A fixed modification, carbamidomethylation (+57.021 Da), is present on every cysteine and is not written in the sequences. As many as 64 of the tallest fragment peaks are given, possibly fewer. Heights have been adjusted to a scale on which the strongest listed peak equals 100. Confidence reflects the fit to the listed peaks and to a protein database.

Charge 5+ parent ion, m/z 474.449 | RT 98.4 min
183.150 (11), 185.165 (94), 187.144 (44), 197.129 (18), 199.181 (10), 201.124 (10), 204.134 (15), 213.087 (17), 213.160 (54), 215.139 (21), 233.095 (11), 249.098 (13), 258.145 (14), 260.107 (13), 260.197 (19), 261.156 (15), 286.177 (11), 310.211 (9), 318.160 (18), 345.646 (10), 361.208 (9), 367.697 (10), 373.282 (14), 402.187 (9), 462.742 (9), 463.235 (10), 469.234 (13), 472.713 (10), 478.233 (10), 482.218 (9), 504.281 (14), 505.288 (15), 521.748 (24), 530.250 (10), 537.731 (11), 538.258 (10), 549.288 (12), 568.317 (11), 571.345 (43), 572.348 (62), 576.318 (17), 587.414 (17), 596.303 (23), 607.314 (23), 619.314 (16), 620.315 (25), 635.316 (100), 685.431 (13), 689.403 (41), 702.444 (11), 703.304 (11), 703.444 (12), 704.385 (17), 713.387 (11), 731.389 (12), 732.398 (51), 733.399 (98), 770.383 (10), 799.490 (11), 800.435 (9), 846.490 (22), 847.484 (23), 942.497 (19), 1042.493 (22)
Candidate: VGGKEEITQVATISANSDHNIGK [90%]
Modifications: none
Molecular formula: C99H166N30O37
Monoisotopic mass: 2367.2030 Da
Matched intensity: 13%
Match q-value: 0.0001
Source protein: Chaperonin GroEL (groEL, P42383)
Protein's organism: Helicobacter pylori
Observed mass: 2367.209 Da
Annotation:
183.150 11 unassigned
185.165 94 unassigned
187.144 44 unassigned
197.129 18 unassigned
199.181 10 unassigned
201.124 10 unassigned
204.134 15 y2
213.087 17 unassigned
213.160 54 unassigned
215.139 21 unassigned
233.095 11 unassigned
249.098 13 unassigned
258.145 14 unassigned
260.107 13 unassigned
260.197 19 unassigned
261.156 15 unassigned
286.177 11 unassigned
310.211 9 unassigned
318.160 18 unassigned
345.646 10 unassigned
361.208 9 unassigned
367.697 10 unassigned
373.282 14 unassigned
402.187 9 unassigned
462.742 9 b9-H2O^2+
463.235 10 b9-NH3^2+
469.234 13 y9-H2O^2+
472.713 10 unassigned
478.233 10 y9^2+
482.218 9 unassigned
504.281 14 unassigned
505.288 15 unassigned
521.748 24 y10^2+
530.250 10 unassigned
537.731 11 unassigned
538.258 10 unassigned
549.288 12 unassigned
568.317 11 y5
571.345 43 unassigned
572.348 62 unassigned
576.318 17 unassigned
587.414 17 unassigned
596.303 23 unassigned
607.314 23 b12^2+
619.314 16 unassigned
620.315 25 unassigned
635.316 100 unassigned
685.431 13 unassigned
689.403 41 unassigned
702.444 11 unassigned
703.304 11 unassigned
703.444 12 unassigned
704.385 17 unassigned
713.387 11 b7
731.389 12 unassigned
732.398 51 unassigned
733.399 98 unassigned
770.383 10 y7
799.490 11 unassigned
800.435 9 unassigned
846.490 22 unassigned
847.484 23 unassigned
942.497 19 b9
1042.493 22 y10

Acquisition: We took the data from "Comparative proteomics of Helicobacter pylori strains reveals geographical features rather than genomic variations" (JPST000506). Conditions of this sample: organism: Helicobacter pylori. Proteins were subjected to digestion with trypsin.